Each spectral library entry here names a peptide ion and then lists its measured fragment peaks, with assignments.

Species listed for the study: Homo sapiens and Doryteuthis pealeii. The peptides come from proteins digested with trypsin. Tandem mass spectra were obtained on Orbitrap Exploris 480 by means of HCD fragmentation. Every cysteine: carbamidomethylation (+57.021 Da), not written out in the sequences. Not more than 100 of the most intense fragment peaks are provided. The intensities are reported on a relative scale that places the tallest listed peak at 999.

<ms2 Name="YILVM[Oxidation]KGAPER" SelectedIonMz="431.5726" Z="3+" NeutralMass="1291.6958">
<mz>136.076 249.160 529.273 657.368 740.405 185.165 402.705 476.782 175.119 508.781 401.214 370.706 804.402 213.160 452.240 420.240 227.175 212.139 276.137 166.086 199.180 277.155 472.251 329.187 360.195 839.472 384.187 533.325 247.111 565.323 201.111 147.044 183.113 903.469 362.193 184.108 173.128 230.085 361.026 326.243 217.082 320.674 204.138 141.102 304.161 226.155 713.381 616.375 640.339 353.187</mz>
<h>999 461 430 251 214 190 182 161 147 114 108 104 97 89 88 81 66 64 62 61 59 58 54 53 40 40 34 32 32 31 28 27 26 23 20 17 17 16 16 16 15 14 13 13 12 12 12 11 11 11</h>
<assignment>"imm. Y" "a2" "y5" "y6" "y7-64" "LV-28 internal" "y7^2" "y9-64^2" "y1" "y9^2" "y3" "y7-64^2" "y7" "LV internal" "y8^2" "y8-64^2" "IL internal" "" "M[Oxidation]K internal" "" "IL-28 internal" "b2" "y4" "y6^2" "LVM[Oxidation] internal" "y8-64" "y3-17" "y10-64^2" "VM[Oxidation] internal" "y10^2" "y3^2" "" "" "y8" "" "" "" "" "" "ILV internal" "" "y6-17^2" "" "" "y2" "" "" "" "y6-17" ""</assignment>
</ms2>
Confidence: fairly confident, 90%
Alternatives: YLLVM[Oxidation]KGAPER [doubtful, 5%]